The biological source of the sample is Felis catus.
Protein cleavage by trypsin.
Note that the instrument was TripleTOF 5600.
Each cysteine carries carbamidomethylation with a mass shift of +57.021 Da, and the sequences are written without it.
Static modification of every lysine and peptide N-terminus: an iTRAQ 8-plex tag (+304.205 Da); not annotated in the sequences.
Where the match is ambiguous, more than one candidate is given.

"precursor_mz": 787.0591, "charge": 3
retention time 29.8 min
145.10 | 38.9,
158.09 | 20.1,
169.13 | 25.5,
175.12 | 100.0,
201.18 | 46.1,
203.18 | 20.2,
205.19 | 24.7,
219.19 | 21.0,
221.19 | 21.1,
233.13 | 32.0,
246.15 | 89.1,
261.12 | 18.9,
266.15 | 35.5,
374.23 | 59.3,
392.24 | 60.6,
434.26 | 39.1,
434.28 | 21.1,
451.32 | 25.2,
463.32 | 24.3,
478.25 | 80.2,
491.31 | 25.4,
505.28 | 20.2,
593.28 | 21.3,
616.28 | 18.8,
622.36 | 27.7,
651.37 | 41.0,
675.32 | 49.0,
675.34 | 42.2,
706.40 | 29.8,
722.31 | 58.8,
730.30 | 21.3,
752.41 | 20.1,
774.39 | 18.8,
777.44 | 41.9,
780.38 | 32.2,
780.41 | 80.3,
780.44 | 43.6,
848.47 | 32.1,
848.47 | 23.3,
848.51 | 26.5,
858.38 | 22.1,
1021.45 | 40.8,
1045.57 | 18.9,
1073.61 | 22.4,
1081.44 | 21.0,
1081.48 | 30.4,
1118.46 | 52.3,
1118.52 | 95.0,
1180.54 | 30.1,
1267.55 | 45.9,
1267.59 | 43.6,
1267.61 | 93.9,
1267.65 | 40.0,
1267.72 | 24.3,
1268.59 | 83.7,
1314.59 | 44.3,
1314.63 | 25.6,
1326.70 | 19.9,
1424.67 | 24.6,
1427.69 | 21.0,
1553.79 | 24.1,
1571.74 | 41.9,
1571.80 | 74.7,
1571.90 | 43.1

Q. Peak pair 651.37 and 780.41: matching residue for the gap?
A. The separation is 129.04, consistent with glutamate (E) at residue mass 129.04.

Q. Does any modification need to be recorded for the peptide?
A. No, there is none to report.

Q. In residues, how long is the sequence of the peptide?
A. 18 amino acid residues.

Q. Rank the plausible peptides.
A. STGTEPPAPVPYQNYYDR, very high, 99%

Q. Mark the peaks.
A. 175.12 = y(1), 392.24 = b(1), 616.28 = y(4), 651.37 = b(4), 730.30 = y(5), 752.41 = a(5), 780.41 = b(5), 858.38 = y(6), 1021.45 = y(7), 1045.57 = b(8), 1118.52 = y(8), 1314.63 = y(10)

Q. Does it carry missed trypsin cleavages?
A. It has none.

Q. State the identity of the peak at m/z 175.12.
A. m/z 175.12 is assigned as y(1), that is, the last residue (R), charge 1+.

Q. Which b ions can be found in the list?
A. b1, b4, b5 and b8.